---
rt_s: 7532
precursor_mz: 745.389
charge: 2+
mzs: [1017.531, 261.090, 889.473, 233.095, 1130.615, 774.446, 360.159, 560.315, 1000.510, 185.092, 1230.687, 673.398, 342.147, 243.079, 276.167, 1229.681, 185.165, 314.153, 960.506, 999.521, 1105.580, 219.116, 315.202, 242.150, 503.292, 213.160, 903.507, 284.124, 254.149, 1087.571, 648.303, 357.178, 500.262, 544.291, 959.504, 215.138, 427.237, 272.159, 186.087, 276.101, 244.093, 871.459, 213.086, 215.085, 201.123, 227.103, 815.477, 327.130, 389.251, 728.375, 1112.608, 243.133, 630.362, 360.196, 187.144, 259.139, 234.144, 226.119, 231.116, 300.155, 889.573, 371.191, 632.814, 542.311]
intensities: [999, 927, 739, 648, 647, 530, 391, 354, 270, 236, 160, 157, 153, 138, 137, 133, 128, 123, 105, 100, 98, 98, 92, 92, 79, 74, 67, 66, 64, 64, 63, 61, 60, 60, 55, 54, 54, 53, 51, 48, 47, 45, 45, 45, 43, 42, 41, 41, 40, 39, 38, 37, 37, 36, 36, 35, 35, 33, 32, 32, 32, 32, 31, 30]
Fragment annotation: internal-VI-CO = 185.165, internal-TL-CO = 187.144, internal-VI = 213.160, internal-TL = 215.138, internal-MV = 231.116, a2 = 233.095, internal-IQ = 242.150, b2-H2O = 243.079, internal-QD = 244.093, internal-TLG-H2O = 254.149, y2-NH3 = 259.139, b2 = 261.090, internal-TLG = 272.159, y2 = 276.167, b3-H2O = 342.147, internal-IQD = 357.178, b3 = 360.159, y3 = 389.251, y9-H2O²⁺ = 500.262, y4 = 503.292, y5 = 560.315, y6 = 673.398, y7 = 774.446, y8-H2O = 871.459, y8 = 889.473, y9-H2O = 999.521, y9-NH3 = 1000.510, y9 = 1017.531, y10-H2O = 1112.608, y10 = 1130.615, y11 = 1229.681, y11 M+1 = 1230.687
Top candidate: EMVIQDTLGNITR - 0.99
Chemical formula: C62H108N18O22S | Theoretical neutral mass: 1488.7606 Da | Explained intensity: 80% | Cleavages seen: 10 of 12 | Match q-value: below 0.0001 | Protein's organism: Chlorobaculum tepidum | Precursor neutral mass: 1488.763 Da | Stretches of unproven order: E1-M2, T12-R13

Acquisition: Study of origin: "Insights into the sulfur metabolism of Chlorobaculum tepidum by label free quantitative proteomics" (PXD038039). In terms of species, the sample is from Chlorobaculum tepidum TLS. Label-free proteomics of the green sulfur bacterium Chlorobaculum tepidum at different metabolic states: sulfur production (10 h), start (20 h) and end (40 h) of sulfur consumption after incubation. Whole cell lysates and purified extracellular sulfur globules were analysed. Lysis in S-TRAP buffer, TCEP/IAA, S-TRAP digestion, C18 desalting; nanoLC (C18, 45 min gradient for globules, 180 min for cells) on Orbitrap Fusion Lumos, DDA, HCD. Experimental condition: material: whole cell lysate; time: 40 hours post incubation. Cleavage enzyme: trypsin. Fragmentation mode: HCD.